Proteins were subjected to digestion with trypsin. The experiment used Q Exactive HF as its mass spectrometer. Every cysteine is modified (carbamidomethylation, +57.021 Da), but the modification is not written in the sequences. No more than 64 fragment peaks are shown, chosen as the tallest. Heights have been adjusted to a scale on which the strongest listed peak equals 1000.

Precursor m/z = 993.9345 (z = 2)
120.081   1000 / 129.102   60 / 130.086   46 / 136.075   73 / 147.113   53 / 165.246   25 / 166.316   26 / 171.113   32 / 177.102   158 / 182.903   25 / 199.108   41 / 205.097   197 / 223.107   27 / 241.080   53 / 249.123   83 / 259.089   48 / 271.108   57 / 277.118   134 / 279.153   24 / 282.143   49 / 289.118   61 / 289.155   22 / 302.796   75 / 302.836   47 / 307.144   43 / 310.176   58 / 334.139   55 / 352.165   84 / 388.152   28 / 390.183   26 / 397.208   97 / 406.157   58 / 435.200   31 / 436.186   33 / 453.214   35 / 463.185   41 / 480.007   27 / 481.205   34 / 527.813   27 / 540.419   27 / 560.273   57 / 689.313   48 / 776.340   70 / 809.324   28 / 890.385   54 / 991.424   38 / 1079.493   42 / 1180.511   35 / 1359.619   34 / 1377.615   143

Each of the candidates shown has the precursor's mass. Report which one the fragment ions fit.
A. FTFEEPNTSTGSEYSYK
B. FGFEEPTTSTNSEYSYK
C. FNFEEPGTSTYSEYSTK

FGFEEPTTSTNSEYSYK, listed as B. Matches among the b and y ions: 7 for A, 11 for B and 1 for C.

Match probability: 99%
Peak identities: 120.081 Imm-F, 129.102 y1-H2O+, 130.086 y1-NH3+, 136.075 Imm-Y, 147.113 y1+, 171.113 int. PT-CO, 177.102 a2+, 199.108 int. PT, 205.097 b2+, 249.123 int. FE-CO, 277.118 int. FE, 310.176 y2+, 334.139 int. GFE, 352.165 b3+, 388.152 int. FEE-H2O, 397.208 y3+, 406.157 int. FEE, 453.214 a4+, 463.185 int. GFEE, 481.205 b4+, 560.273 y4+, 689.313 y5+, 776.340 y6+, 890.385 y7+, 1377.615 y12+